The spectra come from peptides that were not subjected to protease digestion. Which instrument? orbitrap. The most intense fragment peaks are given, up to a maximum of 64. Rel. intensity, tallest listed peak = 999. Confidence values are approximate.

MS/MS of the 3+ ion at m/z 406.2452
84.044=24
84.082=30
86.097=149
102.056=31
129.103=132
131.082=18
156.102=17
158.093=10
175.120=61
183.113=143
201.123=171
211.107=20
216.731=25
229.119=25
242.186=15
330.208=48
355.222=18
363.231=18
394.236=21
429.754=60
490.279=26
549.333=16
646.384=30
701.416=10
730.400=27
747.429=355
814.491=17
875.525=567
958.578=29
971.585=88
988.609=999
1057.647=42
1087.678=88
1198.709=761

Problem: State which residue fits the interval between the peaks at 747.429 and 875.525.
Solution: Observed 128.096, residue mass 128.095, matched to lysine (K).

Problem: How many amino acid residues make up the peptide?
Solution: It contains 10 residues.

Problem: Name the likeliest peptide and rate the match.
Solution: EVLKTRMALR (confident)

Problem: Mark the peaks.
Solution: 84.044: imm E-H2O, 84.082: imm K-NH3, 86.097: imm L/I, 102.056: a1, 158.093: y1-NH3, 175.120: y1, 201.123: a2, 211.107: b2-H2O, 229.119: b2, 242.186: LK internal, 330.208: y8^3, 355.222: b6-H2O^2, 363.231: y9^3, 490.279: y4, 646.384: y5, 730.400: y6-NH3, 747.429: y6, 875.525: y7, 971.585: y8-NH3, 988.609: y8, 1087.678: y9